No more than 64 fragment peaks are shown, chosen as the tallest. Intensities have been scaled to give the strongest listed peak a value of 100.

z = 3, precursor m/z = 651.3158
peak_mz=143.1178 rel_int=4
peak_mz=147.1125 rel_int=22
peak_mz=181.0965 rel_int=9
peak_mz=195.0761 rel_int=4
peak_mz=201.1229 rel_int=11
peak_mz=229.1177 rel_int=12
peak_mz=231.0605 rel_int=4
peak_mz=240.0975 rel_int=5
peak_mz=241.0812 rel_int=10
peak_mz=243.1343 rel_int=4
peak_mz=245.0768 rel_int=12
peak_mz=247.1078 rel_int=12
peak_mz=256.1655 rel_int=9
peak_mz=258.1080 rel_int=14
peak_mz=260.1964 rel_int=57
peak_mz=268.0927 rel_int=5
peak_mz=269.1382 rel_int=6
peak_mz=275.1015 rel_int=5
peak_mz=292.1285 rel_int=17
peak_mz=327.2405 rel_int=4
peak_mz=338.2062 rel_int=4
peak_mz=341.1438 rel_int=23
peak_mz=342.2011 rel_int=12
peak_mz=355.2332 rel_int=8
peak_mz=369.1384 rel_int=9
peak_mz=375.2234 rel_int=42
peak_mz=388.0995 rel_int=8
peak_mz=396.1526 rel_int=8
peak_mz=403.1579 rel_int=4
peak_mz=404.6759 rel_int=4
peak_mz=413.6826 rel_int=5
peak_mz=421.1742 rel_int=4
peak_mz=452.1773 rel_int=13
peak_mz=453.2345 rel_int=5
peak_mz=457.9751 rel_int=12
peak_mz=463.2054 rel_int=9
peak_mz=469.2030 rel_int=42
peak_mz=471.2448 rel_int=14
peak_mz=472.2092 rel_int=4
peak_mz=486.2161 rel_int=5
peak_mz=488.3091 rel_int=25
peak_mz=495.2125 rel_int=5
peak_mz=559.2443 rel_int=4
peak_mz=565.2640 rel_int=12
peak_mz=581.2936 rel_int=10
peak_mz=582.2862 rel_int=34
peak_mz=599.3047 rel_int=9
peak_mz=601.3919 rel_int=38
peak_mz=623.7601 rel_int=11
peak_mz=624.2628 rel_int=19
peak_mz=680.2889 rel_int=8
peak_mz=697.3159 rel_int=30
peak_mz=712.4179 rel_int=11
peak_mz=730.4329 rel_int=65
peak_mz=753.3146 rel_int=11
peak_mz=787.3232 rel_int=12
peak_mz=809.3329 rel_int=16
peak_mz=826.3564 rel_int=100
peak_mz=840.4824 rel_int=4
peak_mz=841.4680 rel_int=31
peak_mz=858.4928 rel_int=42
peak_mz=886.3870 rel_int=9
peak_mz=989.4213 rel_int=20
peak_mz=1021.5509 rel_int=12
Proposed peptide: (+42.01)-M(+15.99)QQQLDEYQELLDIK, 99%
PTMs: acetylation on the N-terminus and oxidation on M1
Formula: C84H134N20O31S
Calculated monoisotopic mass: 1950.9245 Da
Intensity explained: 39%
Cleavages seen: 8 of 14
Protein's organism: Homo sapiens
Order taken from the database: M1-E7
Explained peaks: {"147.1125": "y1", "260.1964": "y2", "342.2011": "int(LLD)", "375.2234": "y3", "403.1579": "int(EYQ-H2O)", "421.1742": "int(EYQ)", "471.2448": "int(ELLD)", "486.2161": "int(QLDE)", "488.3091": "y4", "601.3919": "y5", "712.4179": "y6-H2O", "730.4329": "y6", "840.4824": "y7-H2O", "841.4680": "y7-NH3", "858.4928": "y7", "1021.5509": "y8"}

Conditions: The sample was obtained from Homo sapiens. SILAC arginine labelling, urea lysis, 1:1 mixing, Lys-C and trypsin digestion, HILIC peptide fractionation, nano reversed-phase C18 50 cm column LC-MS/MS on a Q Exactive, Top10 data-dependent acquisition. Recorded for this sample: strain: U2OS; material: whole cell lysate; method: SILAC (light vs heavy arginine), Q Exactive Top10 DDA. The enzyme used for digestion was trypsin. Spectra were acquired by HCD fragmentation.